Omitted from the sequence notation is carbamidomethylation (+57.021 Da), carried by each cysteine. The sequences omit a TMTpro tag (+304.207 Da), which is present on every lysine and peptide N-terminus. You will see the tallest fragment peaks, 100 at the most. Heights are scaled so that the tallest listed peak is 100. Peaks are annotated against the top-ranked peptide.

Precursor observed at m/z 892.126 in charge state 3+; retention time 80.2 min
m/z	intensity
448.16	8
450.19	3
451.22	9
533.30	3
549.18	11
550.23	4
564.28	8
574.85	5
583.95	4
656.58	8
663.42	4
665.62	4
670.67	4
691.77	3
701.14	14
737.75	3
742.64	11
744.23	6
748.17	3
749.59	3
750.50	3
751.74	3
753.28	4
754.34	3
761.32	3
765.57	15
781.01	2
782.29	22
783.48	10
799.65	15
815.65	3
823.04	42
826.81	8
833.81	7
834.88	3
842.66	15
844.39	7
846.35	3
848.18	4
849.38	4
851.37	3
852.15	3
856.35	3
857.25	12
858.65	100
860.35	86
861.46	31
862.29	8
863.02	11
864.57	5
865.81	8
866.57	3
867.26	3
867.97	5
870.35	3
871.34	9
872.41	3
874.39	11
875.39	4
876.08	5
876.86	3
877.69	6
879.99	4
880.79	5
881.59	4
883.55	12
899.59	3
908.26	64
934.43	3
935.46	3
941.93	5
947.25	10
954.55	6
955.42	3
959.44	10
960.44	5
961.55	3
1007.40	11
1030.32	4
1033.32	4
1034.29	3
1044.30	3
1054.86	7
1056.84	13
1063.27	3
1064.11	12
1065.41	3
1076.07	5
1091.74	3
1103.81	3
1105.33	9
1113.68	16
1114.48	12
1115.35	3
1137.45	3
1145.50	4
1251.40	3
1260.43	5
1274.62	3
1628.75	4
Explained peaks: y3 (448.16); y4 (549.18); y7 (860.35); y8 (959.44); y10 (1145.50); y11 (1274.62); b5 (782.29); b10²⁺ (701.14); b11²⁺ (765.57); b12²⁺ (823.04); b13²⁺ (858.65); b14²⁺ (908.26); b16²⁺ (1007.40); b18-H2O²⁺ (1105.33); y16²⁺ or b15-H2O²⁺ (947.25); y4 isotope (550.23); b5 isotope (783.48); y7 isotope (861.46); y8 isotope (960.44)
Candidate peptides: {"HLGGIPWTYAEDAVPTLTP(+15.99)CR": "75%"}

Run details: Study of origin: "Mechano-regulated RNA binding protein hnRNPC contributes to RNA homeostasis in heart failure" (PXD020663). Taxonomy: Homo sapiens. Protease: trypsin. Fragmentation by CID; spectra measured on Orbitrap Fusion Lumos. Fragment m/z values are accurate only to about 0.5.